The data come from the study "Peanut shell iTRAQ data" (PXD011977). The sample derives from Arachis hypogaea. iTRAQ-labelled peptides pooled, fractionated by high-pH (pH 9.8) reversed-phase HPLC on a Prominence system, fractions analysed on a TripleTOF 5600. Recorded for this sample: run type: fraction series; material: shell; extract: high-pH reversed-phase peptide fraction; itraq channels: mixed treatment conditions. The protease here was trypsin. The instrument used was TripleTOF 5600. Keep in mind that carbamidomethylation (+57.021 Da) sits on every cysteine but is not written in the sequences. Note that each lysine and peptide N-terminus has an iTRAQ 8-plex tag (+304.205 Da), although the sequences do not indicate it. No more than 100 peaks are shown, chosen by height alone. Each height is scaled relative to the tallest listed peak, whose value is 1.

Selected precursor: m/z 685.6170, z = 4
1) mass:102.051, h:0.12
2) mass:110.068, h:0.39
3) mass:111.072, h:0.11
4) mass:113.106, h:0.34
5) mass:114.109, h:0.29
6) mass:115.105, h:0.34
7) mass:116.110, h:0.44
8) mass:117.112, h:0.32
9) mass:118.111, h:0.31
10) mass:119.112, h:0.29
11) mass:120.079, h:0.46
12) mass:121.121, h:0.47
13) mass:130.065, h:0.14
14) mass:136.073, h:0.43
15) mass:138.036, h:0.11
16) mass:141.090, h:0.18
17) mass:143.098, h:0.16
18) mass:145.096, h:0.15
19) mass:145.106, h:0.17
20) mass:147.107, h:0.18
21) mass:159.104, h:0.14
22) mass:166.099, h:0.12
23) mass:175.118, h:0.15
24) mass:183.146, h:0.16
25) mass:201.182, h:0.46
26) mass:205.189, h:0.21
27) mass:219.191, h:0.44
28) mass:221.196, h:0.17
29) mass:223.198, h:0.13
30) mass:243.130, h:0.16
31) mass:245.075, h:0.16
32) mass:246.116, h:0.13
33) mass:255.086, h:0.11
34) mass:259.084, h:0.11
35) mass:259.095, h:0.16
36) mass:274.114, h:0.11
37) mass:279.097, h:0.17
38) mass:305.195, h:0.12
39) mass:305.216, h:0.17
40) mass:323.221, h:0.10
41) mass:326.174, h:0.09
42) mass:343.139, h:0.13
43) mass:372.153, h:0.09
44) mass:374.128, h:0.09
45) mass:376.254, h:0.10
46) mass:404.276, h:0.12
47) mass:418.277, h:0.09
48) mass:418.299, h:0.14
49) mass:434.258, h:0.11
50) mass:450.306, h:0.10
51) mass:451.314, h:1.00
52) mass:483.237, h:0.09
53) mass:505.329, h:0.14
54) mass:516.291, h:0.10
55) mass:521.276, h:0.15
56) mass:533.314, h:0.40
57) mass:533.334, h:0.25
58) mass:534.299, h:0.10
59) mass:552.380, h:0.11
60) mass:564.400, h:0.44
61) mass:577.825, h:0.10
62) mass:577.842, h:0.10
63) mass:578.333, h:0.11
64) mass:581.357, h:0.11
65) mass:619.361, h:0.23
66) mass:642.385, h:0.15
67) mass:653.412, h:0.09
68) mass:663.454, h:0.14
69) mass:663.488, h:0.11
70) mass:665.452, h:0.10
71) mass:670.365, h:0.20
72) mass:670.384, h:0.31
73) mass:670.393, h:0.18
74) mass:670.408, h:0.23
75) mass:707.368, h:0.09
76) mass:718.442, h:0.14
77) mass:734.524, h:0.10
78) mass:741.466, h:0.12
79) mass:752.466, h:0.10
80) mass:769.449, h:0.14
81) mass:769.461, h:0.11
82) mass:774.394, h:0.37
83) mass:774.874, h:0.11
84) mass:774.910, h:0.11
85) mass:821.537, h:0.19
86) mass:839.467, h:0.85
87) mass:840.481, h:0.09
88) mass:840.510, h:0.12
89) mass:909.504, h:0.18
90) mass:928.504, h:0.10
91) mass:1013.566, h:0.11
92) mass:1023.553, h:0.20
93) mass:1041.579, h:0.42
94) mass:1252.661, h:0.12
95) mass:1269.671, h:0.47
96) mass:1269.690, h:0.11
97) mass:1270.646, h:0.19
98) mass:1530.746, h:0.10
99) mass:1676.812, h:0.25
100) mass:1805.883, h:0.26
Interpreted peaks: 451.314 -> y1, 564.400 -> y2, 821.537 -> y5, 533.314 -> b2, 670.384 -> b3, 769.449 -> b4, 840.481 -> b5, 1041.579 -> b7, 521.276 -> b7^2+, 577.825 -> b8^2+, 1269.671 -> b9, 774.394 -> b11^2+, 1676.812 -> b12, 1805.883 -> b13, 909.504 -> b6-H2O, 1023.553 -> b7-H2O, 1252.661 -> b9-NH3, 1530.746 -> b11-NH3, 505.329 -> a2, 642.385 -> a3, 1013.566 -> a7, 110.068 -> Imm-H, 136.073 -> Imm-Y, 113.106 -> reporter, 114.109 -> reporter, 115.105 -> reporter, 116.110 -> reporter, 117.112 -> reporter, 118.111 -> reporter, 119.112 -> reporter, 121.121 -> reporter
Rank 1: DLHVASNIDYDEEISAVLK (near certain, 99%)
Calculated mass: 2738.4588 Da
Precursor error: -7.3 ppm
Backbone bonds with an ion: 13 of 18
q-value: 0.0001
Precursor neutral mass: 2738.439 Da